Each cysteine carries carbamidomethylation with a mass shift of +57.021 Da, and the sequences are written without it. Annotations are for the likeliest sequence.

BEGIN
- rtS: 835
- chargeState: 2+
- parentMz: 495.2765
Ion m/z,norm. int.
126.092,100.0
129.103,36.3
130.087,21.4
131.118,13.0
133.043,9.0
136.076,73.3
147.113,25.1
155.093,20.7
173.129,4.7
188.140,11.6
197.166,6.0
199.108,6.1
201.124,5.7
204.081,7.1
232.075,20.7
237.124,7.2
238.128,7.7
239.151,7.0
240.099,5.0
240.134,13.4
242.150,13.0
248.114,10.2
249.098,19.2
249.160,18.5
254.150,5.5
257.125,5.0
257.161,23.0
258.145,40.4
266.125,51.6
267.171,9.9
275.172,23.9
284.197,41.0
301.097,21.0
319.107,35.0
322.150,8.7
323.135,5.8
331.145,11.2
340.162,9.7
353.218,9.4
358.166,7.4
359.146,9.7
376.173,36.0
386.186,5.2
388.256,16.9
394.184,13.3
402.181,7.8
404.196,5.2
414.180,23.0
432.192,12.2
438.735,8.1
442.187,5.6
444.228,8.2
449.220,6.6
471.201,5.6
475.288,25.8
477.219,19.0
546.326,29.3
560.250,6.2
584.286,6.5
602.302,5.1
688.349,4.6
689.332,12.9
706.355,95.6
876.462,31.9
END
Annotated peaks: 129.103 (y1-H2O) | 130.087 (y1-NH3) | 133.043 (immonium C(cam)) | 147.113 (y1) | 240.134 (b2-H2O) | 257.161 (y2-H2O) | 258.145 (b2) | 275.172 (y2) | 353.218 (b3-H2O) | 388.256 (y3) | 584.286 (b5-H2O) | 602.302 (b5)
Match: KELCALQK (75%); LCISQIQK (10%)
Another sequence also explains some of the peaks.
Measured neutral mass: 988.538 Da

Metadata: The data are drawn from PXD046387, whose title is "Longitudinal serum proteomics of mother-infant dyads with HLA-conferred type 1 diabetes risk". Biological source: Homo sapiens. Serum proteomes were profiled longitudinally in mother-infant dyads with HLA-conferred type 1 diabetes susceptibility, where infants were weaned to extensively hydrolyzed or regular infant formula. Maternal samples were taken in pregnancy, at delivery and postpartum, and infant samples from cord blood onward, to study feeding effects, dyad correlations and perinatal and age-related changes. Experimental condition: material: serum; clinical group: HLA-conferred type 1 diabetes risk. Proteins were proteolysed with trypsin. Mass spectrometer: Q Exactive HF. Fragmentation method: HCD.